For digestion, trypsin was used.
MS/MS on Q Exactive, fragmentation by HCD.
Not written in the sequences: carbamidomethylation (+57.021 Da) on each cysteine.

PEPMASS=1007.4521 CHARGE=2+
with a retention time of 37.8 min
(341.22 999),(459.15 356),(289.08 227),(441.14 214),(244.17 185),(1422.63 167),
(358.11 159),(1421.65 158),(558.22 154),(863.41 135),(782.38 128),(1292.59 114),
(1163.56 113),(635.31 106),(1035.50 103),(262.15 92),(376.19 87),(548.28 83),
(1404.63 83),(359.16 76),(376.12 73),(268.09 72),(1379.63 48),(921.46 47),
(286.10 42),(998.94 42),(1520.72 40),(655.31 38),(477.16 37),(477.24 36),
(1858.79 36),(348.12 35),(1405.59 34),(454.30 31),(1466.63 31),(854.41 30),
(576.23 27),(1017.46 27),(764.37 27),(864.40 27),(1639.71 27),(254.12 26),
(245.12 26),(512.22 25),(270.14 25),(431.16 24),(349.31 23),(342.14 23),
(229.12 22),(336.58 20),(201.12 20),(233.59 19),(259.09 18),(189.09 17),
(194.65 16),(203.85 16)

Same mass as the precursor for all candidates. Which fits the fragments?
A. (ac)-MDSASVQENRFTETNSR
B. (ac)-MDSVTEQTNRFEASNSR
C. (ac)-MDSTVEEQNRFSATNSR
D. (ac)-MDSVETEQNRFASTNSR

(ac)-MDSTVEEQNRFSATNSR, listed as C. The b and y ions that match come to 7 for A, 7 for B, 12 for C and 9 for D.

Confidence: secure, 99%
Peak labels:
- internal-ST, 189.09
- internal-TV, 201.12
- internal-VE, 229.12
- y2-NH3, 245.12
- internal-EE, 259.09
- y2, 262.15
- b2, 289.08
- a3, 348.12
- b3-H2O, 358.11
- y3-NH3, 359.16
- b3, 376.12
- y3, 376.19
- b4-H2O, 459.15
- b4, 477.16
- y4, 477.24
- y5, 548.28
- b5-H2O, 558.22
- b5, 576.23
- y6, 635.31
- y11²⁺, 655.31
- y7-H2O, 764.37
- y7, 782.38
- y15²⁺, 863.41
- y8-NH3, 921.46
- precursor-NH3²⁺, 998.94
- y9-NH3, 1035.50
- y10-NH3, 1163.56
- y11-NH3, 1292.59
- y12-NH3, 1421.65
- y13-NH3, 1520.72